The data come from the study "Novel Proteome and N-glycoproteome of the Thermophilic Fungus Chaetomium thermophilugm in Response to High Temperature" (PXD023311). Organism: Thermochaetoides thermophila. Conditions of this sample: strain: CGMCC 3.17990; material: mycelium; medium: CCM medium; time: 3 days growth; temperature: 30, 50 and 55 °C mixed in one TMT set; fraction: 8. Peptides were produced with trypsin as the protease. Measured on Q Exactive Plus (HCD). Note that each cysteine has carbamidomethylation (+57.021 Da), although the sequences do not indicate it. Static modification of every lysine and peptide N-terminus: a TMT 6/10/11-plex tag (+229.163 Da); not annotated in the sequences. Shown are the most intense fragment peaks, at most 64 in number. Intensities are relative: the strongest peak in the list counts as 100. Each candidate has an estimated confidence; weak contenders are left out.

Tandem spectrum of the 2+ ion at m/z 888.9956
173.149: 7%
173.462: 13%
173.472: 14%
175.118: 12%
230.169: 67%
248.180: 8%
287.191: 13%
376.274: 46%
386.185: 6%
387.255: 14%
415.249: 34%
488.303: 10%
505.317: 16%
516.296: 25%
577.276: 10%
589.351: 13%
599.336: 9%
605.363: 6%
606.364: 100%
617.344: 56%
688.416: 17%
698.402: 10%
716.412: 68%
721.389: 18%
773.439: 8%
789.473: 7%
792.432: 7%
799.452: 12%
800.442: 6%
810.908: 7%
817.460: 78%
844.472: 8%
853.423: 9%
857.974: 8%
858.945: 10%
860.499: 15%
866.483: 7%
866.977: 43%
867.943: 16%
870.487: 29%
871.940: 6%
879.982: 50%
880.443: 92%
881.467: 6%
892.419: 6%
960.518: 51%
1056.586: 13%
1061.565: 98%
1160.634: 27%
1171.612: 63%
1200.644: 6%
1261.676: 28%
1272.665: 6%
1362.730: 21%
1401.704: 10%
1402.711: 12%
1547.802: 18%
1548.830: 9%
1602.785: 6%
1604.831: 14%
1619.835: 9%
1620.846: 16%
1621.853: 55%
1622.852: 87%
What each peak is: tag ion at 230.169 | b1 at 287.191 | y1 at 376.274 | a2 at 387.255 | b2 at 415.249 | a3 at 488.303 | y2 at 505.317 | b3 at 516.296 | a4 at 589.351 | b4-H2O at 599.336 | y3 at 606.364 | b4 at 617.344 | a5 at 688.416 | b5-H2O at 698.402 | b5 at 716.412 | y4 at 721.389 | y5 at 792.432 | b6-H2O at 799.452 | b6 at 817.460 | b7-H2O at 870.487 | prec-H2O 2+ at 879.982 | y7 at 960.518 | b9 at 1056.586 | y8 at 1061.565 | y9 at 1160.634 | b10 at 1171.612 | y10 at 1261.676 | b11 at 1272.665 | y11 at 1362.730 | b12 at 1401.704 | b12 isotope at 1402.711
Likeliest peptide: GQTTVTAPADTEK (highly likely, 90%)
PTMs: only the fixed ones
Formula: C70[13C]8H131N17[15N]2O27
Calculated monoisotopic mass: 1775.9671 Da
Precursor error: +5.4 ppm
Cleavages seen: 11 of 12
From protein: ATPase-like protein (CTHT_0069260, G0SHA0)
Position in protein: 576-588